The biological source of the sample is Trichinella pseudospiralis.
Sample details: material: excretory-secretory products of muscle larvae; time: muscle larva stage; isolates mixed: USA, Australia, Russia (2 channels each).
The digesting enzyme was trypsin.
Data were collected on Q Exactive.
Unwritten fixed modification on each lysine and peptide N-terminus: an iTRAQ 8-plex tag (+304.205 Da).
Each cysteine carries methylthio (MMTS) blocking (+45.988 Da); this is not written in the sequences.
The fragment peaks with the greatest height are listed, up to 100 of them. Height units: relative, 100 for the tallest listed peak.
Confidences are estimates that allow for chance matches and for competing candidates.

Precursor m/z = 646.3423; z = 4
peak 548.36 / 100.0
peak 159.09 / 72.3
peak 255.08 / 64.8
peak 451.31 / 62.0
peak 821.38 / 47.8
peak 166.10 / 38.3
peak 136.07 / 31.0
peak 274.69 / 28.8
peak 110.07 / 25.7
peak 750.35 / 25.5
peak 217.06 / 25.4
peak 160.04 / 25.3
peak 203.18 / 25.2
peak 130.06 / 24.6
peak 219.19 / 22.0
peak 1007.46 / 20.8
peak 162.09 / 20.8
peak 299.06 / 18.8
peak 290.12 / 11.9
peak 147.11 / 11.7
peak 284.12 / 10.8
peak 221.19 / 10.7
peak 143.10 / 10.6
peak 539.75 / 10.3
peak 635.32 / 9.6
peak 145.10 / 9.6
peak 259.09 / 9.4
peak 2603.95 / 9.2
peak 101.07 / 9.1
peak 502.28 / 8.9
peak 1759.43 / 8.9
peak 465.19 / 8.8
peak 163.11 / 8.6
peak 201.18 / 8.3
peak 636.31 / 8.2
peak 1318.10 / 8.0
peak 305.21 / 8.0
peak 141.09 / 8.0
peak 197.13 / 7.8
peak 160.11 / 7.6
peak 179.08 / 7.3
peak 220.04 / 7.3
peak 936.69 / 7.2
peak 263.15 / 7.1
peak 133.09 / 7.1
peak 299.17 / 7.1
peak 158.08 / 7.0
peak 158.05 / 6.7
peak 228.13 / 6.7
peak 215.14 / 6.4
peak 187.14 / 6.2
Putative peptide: NTDN(+0.98)AWAETIAVQISDPK (confidence 0.60); N(+0.98)TDNAWAETIAVQISDPK (confidence 0.30)
Measured neutral mass: 2581.340 Da
Ions assigned (best match):
548.36 → y2
159.09 → immonium W
451.31 → y1
821.38 → b5
274.69 → y2++
750.35 → b4
1007.46 → b6
635.32 → b3
101.07 → immonium Q
502.28 → b2-H2O
305.21 → intact tag
299.17 → internal-AVQ